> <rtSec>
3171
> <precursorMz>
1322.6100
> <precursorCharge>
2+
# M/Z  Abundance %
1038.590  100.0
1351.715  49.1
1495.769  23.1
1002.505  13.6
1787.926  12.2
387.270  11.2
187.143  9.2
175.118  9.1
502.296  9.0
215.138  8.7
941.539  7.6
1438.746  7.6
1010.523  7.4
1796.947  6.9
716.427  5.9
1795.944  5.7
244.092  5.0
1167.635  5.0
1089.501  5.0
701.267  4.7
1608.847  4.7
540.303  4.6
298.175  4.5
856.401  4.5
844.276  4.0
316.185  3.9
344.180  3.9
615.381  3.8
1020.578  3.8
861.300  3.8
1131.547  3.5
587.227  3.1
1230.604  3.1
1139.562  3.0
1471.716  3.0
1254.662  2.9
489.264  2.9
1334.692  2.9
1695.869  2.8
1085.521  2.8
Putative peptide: VDENENC(cam)SSLGSPSEPPQTLDLVR as its M+1 isotope (90%)
Modifications: carbamidomethylation on C7
Chemical formula: C108H175N31O44S
Calculated mass: 2642.2130 Da
Explained intensity: 76%
Bonds covered: 17 of 23
Taxon: Homo sapiens
Precursor neutral mass: 2643.205 Da (M+1 peak)
Interpreted peaks:
y9 1038.590
y12 1351.715
y14 1495.769
y3 387.270
TL-CO internal 187.143
y1 175.118
y4 502.296
TL internal 215.138
y8 941.539
y13 1438.746
y6 716.427
EN internal 244.092
y10 1167.635
b6 701.267
y15 1608.847
b7-NH3 844.276
y5 615.381
y9-H2O 1020.578
b7 861.300
b5 587.227
y11 1254.662
y12-NH3 1334.692
y16 1695.869

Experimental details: The sample comes from Homo sapiens. Experimental condition: strain: HEK293; material: cells; extract: total proteome; method: SILAC labelling; fraction: 11. Enzyme used for proteolysis: trypsin. Fragmentation was done with HCD.